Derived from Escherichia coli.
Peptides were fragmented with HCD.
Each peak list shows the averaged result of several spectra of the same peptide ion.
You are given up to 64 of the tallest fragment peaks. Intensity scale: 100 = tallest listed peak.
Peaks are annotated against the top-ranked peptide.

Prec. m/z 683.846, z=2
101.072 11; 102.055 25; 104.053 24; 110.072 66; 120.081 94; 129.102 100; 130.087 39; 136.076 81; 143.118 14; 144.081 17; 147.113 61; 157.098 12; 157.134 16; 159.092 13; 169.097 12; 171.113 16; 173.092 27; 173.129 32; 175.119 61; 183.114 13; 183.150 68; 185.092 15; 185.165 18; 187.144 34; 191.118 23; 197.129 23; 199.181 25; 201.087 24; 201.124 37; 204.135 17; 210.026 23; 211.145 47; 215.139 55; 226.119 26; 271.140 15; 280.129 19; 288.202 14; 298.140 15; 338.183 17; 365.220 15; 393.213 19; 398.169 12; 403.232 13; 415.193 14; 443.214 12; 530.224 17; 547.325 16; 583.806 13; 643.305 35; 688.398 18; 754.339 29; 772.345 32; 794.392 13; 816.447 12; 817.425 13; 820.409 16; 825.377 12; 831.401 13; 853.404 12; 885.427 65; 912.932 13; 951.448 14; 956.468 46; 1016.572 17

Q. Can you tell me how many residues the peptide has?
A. Length: 12 residues.

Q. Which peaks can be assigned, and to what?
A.
mz,ion
147.11,y1 +K
415.19,y3 +HD(+15.99)
530.22,y4 +D
643.31,y5 +L
772.35,y6 +E
885.43,y7 +I
443.21,y7++
956.47,y8 +A
583.81,y10++ +PL
201.09,b2 +EA
298.14,b3 +P
129.10,y1-H2O
130.09,y1-NH3
398.17,y3-NH3
754.34,y6-H2O
280.13,b3-H2O
393.21,b4-H2O
102.06,a1
173.09,a2
110.07,imm(H)

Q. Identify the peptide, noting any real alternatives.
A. EAPLAIELDHD(+15.99)K
Chance of being right: 0.99